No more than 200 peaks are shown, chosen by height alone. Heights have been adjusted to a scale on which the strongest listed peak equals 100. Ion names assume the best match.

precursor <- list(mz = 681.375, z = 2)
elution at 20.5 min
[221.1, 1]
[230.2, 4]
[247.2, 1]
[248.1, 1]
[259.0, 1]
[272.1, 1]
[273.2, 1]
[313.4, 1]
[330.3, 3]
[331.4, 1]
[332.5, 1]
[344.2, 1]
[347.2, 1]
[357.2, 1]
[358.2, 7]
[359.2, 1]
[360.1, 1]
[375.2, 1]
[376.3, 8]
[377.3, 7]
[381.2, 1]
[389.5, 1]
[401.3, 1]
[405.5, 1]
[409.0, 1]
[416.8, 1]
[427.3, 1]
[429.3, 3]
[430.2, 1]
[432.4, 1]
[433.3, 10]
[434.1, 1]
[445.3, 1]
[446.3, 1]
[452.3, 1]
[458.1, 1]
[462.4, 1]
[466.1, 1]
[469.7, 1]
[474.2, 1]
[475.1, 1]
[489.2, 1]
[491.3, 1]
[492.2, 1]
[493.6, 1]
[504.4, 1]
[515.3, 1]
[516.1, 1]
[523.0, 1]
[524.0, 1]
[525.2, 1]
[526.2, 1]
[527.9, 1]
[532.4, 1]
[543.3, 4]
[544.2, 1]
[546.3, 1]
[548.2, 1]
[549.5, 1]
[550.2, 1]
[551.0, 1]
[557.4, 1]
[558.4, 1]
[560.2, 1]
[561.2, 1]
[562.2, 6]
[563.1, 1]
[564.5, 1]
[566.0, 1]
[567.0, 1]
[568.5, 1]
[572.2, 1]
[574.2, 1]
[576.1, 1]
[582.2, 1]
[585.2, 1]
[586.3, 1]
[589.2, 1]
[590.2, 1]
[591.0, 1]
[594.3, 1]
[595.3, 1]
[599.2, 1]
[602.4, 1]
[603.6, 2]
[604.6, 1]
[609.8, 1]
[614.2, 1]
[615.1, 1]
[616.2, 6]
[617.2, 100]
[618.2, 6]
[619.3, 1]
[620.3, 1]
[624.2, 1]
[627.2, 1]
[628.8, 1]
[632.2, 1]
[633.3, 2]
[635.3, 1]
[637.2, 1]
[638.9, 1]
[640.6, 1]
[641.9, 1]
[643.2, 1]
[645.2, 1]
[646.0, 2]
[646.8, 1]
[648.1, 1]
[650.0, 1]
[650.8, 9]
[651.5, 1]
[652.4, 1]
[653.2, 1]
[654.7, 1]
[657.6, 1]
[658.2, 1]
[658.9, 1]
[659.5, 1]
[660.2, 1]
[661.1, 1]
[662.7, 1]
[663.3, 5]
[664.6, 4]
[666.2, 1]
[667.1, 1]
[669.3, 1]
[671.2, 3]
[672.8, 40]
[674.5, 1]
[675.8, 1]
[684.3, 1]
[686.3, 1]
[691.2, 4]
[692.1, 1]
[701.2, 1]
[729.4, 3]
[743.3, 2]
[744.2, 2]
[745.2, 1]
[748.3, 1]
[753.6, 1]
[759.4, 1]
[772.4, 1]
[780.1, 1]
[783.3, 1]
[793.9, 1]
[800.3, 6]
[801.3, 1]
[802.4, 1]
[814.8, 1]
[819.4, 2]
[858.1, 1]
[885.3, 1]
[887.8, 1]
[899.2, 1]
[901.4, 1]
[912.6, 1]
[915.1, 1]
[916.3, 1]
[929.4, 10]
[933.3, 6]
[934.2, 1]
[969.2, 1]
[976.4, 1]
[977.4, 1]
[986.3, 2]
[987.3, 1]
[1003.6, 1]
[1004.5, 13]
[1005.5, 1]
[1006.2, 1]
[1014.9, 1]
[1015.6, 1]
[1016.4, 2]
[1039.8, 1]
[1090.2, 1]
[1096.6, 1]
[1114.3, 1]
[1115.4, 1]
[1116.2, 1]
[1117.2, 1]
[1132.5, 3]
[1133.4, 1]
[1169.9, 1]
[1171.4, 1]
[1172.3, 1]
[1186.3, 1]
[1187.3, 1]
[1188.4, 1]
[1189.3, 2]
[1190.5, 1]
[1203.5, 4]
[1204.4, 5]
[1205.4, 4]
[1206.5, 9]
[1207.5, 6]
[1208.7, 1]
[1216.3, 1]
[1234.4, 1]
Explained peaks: 376.3 = y1 +K(+229.16); 433.3 = y2 +G; 562.2 = y3 +E; 691.2 = y4 +E; 819.4 = y5 +Q; 1004.5 = y7 +AN; 429.3 = b2 +(+229.16)-QA; 543.3 = b3 +N; 800.3 = b5 +QE; 929.4 = b6 +E; 330.3 = a1; 672.8 = p-H2O^2; 430.2 = b2+i; 544.2 = b3+i; 563.1 = y3+i; 692.1 = y4+i; 801.3 = b5+i; 1005.5 = y7+i
Shortlist:
  (+229.16)-QANQEEGK(+229.16) [near certain]
Monoisotopic mass: 1360.7352 Da
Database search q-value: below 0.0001
Protein match: Neuron navigator 3 (Nav3, Q80TN7)
Protein's organism: Mus musculus
Residues the ladder does not order: none

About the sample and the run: Biological source: Mus musculus. The proteins were cleaved with trypsin. Precursor fragmentation: CID. Fragment masses are of low resolution, good to about 0.5 m/z.